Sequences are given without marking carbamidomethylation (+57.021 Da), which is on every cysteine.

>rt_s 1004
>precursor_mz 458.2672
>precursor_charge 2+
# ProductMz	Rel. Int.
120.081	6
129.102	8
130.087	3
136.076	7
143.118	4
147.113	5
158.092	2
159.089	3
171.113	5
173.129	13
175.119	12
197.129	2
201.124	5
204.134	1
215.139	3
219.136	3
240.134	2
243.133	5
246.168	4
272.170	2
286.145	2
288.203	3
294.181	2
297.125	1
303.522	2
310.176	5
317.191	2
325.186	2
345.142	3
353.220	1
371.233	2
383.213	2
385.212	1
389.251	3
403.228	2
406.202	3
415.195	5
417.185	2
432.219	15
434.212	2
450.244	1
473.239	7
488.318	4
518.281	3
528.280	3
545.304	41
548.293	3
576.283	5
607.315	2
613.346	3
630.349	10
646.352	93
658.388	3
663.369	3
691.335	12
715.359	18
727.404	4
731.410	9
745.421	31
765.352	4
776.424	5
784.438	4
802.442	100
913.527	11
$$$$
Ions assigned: y1 +R at 175.119 | y3 +QE at 432.219 | y4 +L at 545.304 | y5 +T at 646.352 | y6 +V at 745.421 | y7 +G at 802.442 | b2 +LG at 171.113 | b4 +VT at 371.233 | y1-17 at 158.092 | y3-17 at 415.195 | y4-17 at 528.280 | y6-18 at 727.404 | y7-18 at 784.438 | b4-18 at 353.220 | a2 at 143.118 | VT-28 internal at 173.129 | TL-18 internal at 197.129 | VT internal at 201.124 | TL internal at 215.139
Suggested sequence: LGVTLQER
Est. probability: 0.99
Modified residues: none; Monoisotopic mass: 914.5185 Da; Backbone bonds with an ion: 6 of 7; From protein: arginine--tRNA ligase (CHLRE_03g143887v5, A0A2K3DV46); Protein's organism: Chlamydomonas reinhardtii; Neutral mass: 914.520 Da; Order not shown by the fragments: Q6-E7

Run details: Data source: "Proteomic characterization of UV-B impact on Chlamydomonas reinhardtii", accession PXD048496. Sampled organism(s): Chlamydomonas reinhardtii. Conditions of this sample: material: cells, membrane-enriched pellet; treatment: control (UV-B blocked); time: 16 h; medium: High Salt Medium. The protease here was trypsin. Mass spectrometer used: Q Exactive HF.